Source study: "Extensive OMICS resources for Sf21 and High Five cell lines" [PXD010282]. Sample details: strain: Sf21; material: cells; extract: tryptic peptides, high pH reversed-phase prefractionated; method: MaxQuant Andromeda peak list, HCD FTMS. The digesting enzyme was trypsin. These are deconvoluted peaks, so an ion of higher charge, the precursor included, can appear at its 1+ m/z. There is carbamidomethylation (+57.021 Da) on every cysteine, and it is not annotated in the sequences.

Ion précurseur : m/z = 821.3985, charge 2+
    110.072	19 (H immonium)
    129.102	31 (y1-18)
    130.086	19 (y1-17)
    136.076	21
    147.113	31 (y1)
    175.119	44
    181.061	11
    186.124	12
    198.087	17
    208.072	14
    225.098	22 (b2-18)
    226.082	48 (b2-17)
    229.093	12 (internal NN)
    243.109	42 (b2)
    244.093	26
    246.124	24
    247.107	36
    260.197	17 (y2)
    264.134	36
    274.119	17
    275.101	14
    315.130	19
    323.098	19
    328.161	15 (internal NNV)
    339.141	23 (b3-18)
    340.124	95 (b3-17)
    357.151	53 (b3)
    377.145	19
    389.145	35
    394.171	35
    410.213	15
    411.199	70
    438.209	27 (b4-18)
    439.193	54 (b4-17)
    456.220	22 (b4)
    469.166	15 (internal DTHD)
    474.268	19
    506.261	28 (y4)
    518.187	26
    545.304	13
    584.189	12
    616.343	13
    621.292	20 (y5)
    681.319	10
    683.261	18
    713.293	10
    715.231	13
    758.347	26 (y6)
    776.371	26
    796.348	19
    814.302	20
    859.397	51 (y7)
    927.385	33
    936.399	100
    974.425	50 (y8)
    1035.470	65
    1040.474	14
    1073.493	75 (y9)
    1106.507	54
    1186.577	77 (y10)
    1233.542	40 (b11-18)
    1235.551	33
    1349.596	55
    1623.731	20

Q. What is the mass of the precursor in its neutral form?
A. The calculation (m/z − 1.00728) × 2 returns 1640.782 Da.

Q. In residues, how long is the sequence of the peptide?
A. Peptide length = 14 residues.

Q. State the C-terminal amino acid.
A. Lysine, symbol K.

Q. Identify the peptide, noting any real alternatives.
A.
* QNNVIVDTHDDMLK, probability 99%

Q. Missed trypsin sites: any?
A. None were missed.

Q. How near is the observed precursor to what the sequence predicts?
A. Taking 821.3987 as the calculated m/z, the error equals -0.2 ppm.

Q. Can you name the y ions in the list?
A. y1, y2, y4, y5, y6, y7, y8, y9 and y10.

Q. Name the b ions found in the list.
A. b2, b3 and b4.